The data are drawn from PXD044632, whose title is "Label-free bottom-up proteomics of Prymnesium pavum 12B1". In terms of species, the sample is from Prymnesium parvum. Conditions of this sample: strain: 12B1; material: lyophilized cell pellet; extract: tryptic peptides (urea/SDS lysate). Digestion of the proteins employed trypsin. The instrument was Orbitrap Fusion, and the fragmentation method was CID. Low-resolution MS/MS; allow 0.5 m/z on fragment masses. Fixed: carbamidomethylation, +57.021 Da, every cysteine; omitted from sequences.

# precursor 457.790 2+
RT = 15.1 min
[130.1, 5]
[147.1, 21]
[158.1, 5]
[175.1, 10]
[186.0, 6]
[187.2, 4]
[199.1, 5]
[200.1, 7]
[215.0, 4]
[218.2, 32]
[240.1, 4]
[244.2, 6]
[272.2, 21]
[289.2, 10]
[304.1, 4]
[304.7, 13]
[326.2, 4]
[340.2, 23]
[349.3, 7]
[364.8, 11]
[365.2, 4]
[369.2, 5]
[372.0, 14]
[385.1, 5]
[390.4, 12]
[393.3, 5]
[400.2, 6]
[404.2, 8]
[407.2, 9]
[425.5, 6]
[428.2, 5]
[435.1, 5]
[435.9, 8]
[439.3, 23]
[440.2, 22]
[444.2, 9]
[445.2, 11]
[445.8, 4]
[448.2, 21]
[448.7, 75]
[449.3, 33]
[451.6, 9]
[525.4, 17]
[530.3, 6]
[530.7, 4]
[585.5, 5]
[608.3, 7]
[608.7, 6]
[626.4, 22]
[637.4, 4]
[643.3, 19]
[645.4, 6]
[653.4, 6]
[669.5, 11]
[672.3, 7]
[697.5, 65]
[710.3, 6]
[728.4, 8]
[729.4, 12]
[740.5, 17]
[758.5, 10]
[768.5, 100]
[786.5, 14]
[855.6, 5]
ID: RIVGVTAAK
P(correct): 99%
Mods: none; Chemical formula: C40H75N13O11; Monoisotopic mass: 913.5709 Da; Backbone bonds with an ion: 7 of 8; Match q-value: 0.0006; Organism: Prymnesium parvum; Order not fixed by the main ion series: G4-V5
Peaks accounted for:
* 768.5 = b8
* 448.7 = p-H2O 2+
* 697.5 = b7
* 218.2 = y2
* 626.4 = b6
* 272.2 = y3-NH3
* 147.1 = y1
* 525.4 = b5
* 740.5 = y8-H2O or a8
* 390.4 = y4
* 669.5 = a7
* 289.2 = y3
* 758.5 = y8
* 200.1 = y2-H2O
* 645.4 = y7
* 369.2 = b3
* 130.1 = y1-NH3